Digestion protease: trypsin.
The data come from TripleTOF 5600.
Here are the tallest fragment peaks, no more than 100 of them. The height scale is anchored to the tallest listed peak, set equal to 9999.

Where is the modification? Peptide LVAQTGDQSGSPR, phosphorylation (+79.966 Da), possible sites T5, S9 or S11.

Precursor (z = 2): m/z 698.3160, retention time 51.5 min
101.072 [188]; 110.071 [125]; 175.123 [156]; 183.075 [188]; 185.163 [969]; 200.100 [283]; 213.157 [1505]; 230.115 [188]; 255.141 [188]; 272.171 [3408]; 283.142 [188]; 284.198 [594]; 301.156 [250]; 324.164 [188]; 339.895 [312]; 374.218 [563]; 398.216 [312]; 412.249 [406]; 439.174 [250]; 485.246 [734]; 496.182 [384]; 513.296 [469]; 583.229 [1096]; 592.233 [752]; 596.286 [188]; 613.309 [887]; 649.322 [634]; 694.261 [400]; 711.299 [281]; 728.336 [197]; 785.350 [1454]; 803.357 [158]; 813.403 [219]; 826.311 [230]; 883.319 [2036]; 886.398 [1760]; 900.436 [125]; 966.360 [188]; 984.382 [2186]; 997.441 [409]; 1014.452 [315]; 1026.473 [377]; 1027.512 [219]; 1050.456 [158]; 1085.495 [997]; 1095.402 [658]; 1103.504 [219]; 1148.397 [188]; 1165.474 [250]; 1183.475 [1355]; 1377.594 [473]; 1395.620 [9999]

Agreement with y3+ at 439.174, y4+ at 496.182 and b9+ at 900.436 is found for S11 but not for S9. Evidence: y4+ at 496.182, b5+ at 513.296 and y8+ at 883.319. Fits S11. Does not fit T5. With the modification at S11, the peptide reads LVAQTGDQSGS(+79.97)PR.

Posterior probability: 0.99
Fragment annotation: 185.163 a2+, 200.100 internal AQ, 213.157 b2+, 255.141 y2-NH3+, 272.171 y2+, 284.198 b3+, 398.216 y4-H3PO4+, 412.249 b4+, 439.174 y3+, 485.246 y5-H3PO4+, 496.182 y4+, 513.296 b5+, 583.229 y5+, 592.233 y11++, 613.309 y6-H3PO4+, 649.322 precursor-H3PO4++, 694.261 y6-NH3+, 728.336 y7-H3PO4+, 785.350 y8-H3PO4+, 813.403 b8+, 826.311 y7+, 883.319 y8+, 886.398 y9-H3PO4+, 900.436 b9+, 966.360 y9-H2O+, 984.382 y9+, 1014.452 y10-H3PO4+, 1026.473 b11-H3PO4+, 1085.495 y11-H3PO4+, 1095.402 y10-NH3+, 1165.474 y11-H2O+, 1183.475 y11+, 1395.620 precursor+